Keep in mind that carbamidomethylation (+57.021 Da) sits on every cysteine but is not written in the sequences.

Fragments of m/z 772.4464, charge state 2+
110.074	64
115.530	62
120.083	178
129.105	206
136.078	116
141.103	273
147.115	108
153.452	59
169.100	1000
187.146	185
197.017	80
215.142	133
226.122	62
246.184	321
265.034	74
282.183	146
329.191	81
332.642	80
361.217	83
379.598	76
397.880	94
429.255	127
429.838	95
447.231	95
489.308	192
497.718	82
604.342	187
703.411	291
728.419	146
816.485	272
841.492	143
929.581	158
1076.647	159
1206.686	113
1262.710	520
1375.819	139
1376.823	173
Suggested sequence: PAIGEFILVDKDVK (confidence 99%)
Modified residues: none
Elemental formula: C72H118N16O21
Intensity explained: 75%
Species: Homo sapiens
Order not fixed by the main ion series: P1-A2, G4-E5
Ion assignments: 120.08 Imm-F, 129.11 y1-H2O, 141.10 a2, 147.12 y1, 169.10 b2, 246.18 y2, 282.18 b3, 361.22 y3, 447.23 internal IGEF, 489.31 y4, 604.34 y5, 703.41 y6, 728.42 b7, 816.49 y7, 841.49 b8, 929.58 y8, 1076.65 y9, 1262.71 y11, 1375.82 y12, 1376.82 y12 M+1

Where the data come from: The origin of the sample is Homo sapiens. MS2 fragmentation method: HCD.